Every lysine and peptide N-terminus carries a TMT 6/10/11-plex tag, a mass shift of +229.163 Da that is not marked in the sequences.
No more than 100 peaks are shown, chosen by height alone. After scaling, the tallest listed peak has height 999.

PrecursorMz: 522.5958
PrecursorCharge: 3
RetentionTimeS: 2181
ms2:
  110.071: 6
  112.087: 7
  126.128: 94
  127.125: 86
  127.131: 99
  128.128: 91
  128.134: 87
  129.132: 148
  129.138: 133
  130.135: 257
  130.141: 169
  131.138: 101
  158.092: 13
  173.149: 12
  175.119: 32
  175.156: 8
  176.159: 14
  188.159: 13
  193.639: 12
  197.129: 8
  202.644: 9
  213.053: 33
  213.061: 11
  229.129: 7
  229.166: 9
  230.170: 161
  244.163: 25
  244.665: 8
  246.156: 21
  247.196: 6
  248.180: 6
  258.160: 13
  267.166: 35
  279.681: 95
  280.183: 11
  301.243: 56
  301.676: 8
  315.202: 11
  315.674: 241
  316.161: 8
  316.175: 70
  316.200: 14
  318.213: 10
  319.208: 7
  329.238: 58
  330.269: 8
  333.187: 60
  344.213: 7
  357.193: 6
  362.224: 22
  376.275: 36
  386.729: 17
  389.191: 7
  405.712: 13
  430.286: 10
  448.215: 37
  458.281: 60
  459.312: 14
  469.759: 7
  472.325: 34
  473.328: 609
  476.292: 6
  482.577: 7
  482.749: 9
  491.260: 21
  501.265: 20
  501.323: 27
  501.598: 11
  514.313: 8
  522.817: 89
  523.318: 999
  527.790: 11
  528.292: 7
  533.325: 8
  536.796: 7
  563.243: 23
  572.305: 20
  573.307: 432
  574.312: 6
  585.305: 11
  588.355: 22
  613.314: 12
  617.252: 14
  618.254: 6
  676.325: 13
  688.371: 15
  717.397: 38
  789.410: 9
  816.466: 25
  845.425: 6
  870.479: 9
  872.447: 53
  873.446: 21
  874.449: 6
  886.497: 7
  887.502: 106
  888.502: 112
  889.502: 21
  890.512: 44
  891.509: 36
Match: REDM[Oxidation]ILDDSAR (0.99)
Chemical formula: C60[13C]4H109N18[15N]O24S
Monoisotopic mass: 1564.7718 Da
Mass error: -4.0 ppm
Backbone bonds with an ion: 10 of 10
Protein: Calcium-transporting ATPase (ATP2A1, A0A5F5PZQ9)
Location: 572-582
Neutral mass: 1564.766 Da
Order taken from the database: none
Assigned peaks:
112.087: immonium R-NH3
126.128: tag reporter
127.125: tag reporter
127.131: tag reporter
128.128: tag reporter
128.134: tag reporter
129.132: tag reporter
129.138: tag reporter
130.135: tag reporter
130.141: tag reporter
131.138: tag reporter
158.092: y1-NH3
175.119: y1
193.639: b1++
229.129: y2-NH3
230.170: tag ion
246.156: y2
258.160: b2++
315.674: b3++
316.161: y3-NH3
316.175: b3++ M+1
333.187: y3
389.191: b4++
448.215: y4
501.265: precursor-CH4SO+++
501.598: precursor-CH4SO+++ M+1
563.243: y5
613.314: b3-NH3
676.325: y6
789.410: y7
872.447: b5-H2O
873.446: b5-H2O M+1
874.449: b5-H2O M+2

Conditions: The sample was prepared from Equus caballus. The study asks which molecular changes drive myofibrillar myopathy (MFM) in Warmblood horses. Gluteus medius biopsies from 5 MFM and 4 control Warmblood horses were profiled by TMT10 quantitative proteomics alongside a separate mRNA-seq dataset. Sample conditions: strain: Warmblood; material: gluteus medius muscle; mixed groups: myofibrillar myopathy and control horses in one TMT10 set; extract: RIPA buffer protein extract, tryptic peptides. Cleaved with trypsin. Data were collected on Q Exactive HF.